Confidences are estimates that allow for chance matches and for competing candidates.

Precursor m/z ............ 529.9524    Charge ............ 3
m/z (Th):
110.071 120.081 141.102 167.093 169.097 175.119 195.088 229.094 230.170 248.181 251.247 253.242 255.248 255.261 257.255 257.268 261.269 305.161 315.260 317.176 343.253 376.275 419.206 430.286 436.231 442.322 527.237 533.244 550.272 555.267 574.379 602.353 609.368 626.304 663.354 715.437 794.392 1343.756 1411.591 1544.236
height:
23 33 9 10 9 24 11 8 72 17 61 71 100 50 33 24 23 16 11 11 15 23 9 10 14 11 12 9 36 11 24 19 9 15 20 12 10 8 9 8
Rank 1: VFGHNAVSLLNGGFR
Certainty: very likely
Mods: none
Chemical formula: C72H110N22O19
Bonds covered: 6 of 14
Precursor neutral mass: 1586.835 Da
Stretches of unproven order: V1-N5, V7-L9, G12-F14
Peak annotations: 550.272 = y5; 120.081 = immonium F; 175.119 = y1; 110.071 = immonium H; 663.354 = y6; 305.161 = y2-NH3; 626.304 = b6; 436.231 = y4; 555.267 = b5; 794.392 = b8-H2O; 419.206 = y4-NH3; 533.244 = y5-NH3; 229.094 = NGG internal

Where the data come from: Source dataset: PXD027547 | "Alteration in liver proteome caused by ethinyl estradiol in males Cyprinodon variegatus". Organism of origin: Cyprinodon variegatus. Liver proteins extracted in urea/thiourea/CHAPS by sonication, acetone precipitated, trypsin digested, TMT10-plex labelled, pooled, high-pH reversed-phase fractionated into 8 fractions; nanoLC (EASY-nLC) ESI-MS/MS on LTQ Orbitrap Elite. The sample: run type: fraction series; material: liver; sex: male; TMT mix: 5 ethinyl estradiol 100 ng/L pools and 5 solvent control (DMSO) pools; time: 7 days exposure. Proteins were cut into peptides with trypsin. The instrument was LTQ Orbitrap Elite.